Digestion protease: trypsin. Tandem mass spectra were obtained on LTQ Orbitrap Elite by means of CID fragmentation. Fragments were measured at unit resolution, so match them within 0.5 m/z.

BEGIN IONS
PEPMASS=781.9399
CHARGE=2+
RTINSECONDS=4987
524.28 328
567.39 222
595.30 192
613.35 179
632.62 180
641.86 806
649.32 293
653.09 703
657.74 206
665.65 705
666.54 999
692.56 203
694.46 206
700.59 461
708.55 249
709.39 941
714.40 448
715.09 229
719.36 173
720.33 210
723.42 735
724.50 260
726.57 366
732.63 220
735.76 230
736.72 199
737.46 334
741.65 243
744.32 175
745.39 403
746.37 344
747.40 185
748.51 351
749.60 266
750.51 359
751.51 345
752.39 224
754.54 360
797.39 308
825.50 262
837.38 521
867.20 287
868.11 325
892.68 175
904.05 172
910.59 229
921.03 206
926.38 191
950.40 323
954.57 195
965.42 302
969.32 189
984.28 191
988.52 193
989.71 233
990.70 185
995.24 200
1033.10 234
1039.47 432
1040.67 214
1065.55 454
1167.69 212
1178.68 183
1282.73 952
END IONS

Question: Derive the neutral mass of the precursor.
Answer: Mass (neutral) 1561.865 Da, computed as (m/z − 1.00728) × 2.

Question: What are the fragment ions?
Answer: 524.28 -> y4; 595.30 -> b6-H2O; 613.35 -> b6; 653.09 -> y5; 726.57 -> b7; 797.39 -> b8; 837.38 -> y7; 910.59 -> b9; 950.40 -> y8; 1039.47 -> b10; 1065.55 -> y9; 1167.69 -> b11; 1178.68 -> y10; 1282.73 -> b12

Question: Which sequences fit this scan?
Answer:
  LTGLLDLALEKDYV - 0.99